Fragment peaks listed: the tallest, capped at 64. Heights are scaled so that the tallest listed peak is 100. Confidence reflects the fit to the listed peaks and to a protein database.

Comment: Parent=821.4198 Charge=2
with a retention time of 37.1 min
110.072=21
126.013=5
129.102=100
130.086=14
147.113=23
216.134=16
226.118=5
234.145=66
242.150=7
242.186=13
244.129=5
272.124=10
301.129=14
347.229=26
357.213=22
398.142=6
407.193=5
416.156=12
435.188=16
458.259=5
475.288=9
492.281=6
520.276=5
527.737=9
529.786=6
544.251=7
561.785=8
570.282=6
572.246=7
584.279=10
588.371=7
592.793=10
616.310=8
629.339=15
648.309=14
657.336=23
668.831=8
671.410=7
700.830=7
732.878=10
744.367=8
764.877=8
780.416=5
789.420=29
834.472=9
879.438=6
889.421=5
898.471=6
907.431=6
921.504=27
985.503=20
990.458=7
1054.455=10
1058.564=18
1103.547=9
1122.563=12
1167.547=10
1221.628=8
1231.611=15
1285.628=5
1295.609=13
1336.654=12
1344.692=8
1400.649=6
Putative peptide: IKDYHSYM(ox)LQISK - 0.99
Modified residues: oxidation on M8; Theoretical neutral mass: 1640.8232 Da; Share of listed intensity explained: 88%; Bond coverage: 12 of 12; Protein match: STAGA complex 65 subunit gamma (SUPT7L, O94864); Observed mass: 1640.825 Da; Order not fixed by the main ion series: none
Explained peaks: 147.113: y1 | 234.145: y2 | 347.229: y3 | 475.288: y4 | 588.371: y5 | 898.471: y7 | 985.503: y8 | 1122.563: y9 | 561.785: y9^2 | 1285.628: y10 | 1400.649: y11 | 700.830: y11^2 | 764.877: y12^2 | 242.186: b2 | 357.213: b3 | 520.276: b4 | 657.336: b5 | 744.367: b6 | 907.431: b7 | 527.737: b8^2 | 1167.547: b9 | 584.279: b9^2 | 1295.609: b10 | 648.309: b10^2 | 129.102: y1-H2O | 130.086: y1-NH3 | 216.134: y2-H2O | 458.259: y4-NH3 | 671.410: y6-CH4SO | 834.472: y7-CH4SO | 921.504: y8-CH4SO | 1058.564: y9-CH4SO | 529.786: y9-CH4SO^2 | 1221.628: y10-CH4SO | 1336.654: y11-CH4SO | 668.831: y11-CH4SO^2 | 732.878: y12-CH4SO^2 | 889.421: b7-H2O | 1103.547: b9-CH4SO | 1231.611: b10-CH4SO | 1344.692: b11-CH4SO | 492.281: a4 | 629.339: a5 | 879.438: a7 | 789.420: parent-CH4SO^2 | 242.150: LQ internal | 244.129: KD internal | 301.129: YH internal | 407.193: KDY internal | 416.156: DYH internal | 544.251: KDYH internal | 110.072: imm H

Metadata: Sample origin: Homo sapiens. Sample details: strain: DG75; material: Burkitt lymphoma cells; extract: phosphotyrosine enrichment; method: Q Exactive LC-MS/MS. Protein cleavage by trypsin. Fragmentation method: HCD.